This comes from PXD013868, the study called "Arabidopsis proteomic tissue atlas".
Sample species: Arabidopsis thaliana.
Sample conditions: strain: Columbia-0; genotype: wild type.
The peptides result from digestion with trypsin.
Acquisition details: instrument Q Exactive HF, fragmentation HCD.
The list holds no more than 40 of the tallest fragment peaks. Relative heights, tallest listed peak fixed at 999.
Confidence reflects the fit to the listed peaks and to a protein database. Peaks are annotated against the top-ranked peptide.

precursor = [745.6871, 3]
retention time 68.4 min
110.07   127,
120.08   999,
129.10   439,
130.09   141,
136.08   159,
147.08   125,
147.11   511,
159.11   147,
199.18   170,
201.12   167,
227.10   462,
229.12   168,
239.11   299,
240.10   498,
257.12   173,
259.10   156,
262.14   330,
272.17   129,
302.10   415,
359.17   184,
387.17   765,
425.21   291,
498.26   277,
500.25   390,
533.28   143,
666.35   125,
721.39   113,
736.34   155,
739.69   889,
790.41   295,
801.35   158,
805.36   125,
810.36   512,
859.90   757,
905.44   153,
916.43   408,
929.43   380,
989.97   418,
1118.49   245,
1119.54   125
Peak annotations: imm(H) at 110.07, imm(F) at 120.08, y1-H2O at 129.10, y1-NH3 at 130.09, imm(Y) at 136.08, y1 at 147.11, internal-VE-CO at 201.12, internal-VE at 229.12, b2-H2O at 239.11, b2-NH3 at 240.10, b2 at 257.12, y2 at 262.14, b3-NH3 at 387.17, y3 at 425.21, b4-NH3 at 500.25, y6 at 666.35, precursor-H2O 3+ at 739.69, y14-H2O 2+ at 801.35, y14 2+ at 810.36, y15 2+ at 859.90, y8-H2O at 905.44, y16 2+ at 916.43, y17 2+ at 989.97
Best candidate: QQFLVEAAHQC(cam)QEAGLYDK
Conf.: 90%
Modified residues: carbamidomethylation on C11
Calculated mass: 2234.0426 Da
Precursor mass error: -1.4 ppm
Share of listed intensity explained: 71%
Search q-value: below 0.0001
Neutral mass: 2234.039 Da
Order taken from the database: E6-E13, A14-L16